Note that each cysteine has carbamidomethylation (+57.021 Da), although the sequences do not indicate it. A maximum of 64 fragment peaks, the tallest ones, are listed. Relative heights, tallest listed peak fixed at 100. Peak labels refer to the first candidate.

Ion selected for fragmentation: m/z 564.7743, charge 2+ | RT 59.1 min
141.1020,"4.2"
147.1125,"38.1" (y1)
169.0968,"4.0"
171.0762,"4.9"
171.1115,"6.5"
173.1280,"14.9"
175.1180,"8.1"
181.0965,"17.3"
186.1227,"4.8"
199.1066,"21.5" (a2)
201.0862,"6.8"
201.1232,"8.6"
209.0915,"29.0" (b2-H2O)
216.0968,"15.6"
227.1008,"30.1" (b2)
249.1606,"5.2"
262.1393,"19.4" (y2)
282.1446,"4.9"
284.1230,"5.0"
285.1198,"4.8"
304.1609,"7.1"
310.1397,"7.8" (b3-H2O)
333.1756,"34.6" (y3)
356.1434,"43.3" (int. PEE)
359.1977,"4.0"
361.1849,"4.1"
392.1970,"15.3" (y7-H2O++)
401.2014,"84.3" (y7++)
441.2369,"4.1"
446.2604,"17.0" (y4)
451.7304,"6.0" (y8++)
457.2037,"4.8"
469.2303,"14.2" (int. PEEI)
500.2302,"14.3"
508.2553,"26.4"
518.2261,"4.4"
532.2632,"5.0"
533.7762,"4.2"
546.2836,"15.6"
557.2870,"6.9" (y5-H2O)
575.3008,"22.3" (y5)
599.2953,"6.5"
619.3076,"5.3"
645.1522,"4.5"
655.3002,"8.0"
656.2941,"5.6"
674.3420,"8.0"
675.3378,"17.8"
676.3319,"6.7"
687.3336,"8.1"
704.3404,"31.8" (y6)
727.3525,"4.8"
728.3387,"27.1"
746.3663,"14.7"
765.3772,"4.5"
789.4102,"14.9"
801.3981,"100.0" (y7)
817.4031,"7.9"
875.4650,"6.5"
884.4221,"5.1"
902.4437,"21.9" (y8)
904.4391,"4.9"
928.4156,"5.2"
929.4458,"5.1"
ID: EPTPEEIADK (confidence 99%)
Mods: none
Formula: C48H77N11O20
Mass error: -0.5 ppm
Matched intensity: 59%
Backbone bonds with an ion: 8 of 9
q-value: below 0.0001
Protein match: RNA polymerase sigma factor SigA (sigA, A0A150WRT7)
Position in protein: 473-482
Measured neutral mass: 1127.534 Da

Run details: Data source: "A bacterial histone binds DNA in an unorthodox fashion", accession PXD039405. Sample conditions: organism: Bdellovibrio bacteriovorus; material: cells; extract: whole cell extract; method: Q Exactive, HCD, 120 min gradient. Cleavage enzyme: trypsin. Spectra were acquired by HCD fragmentation.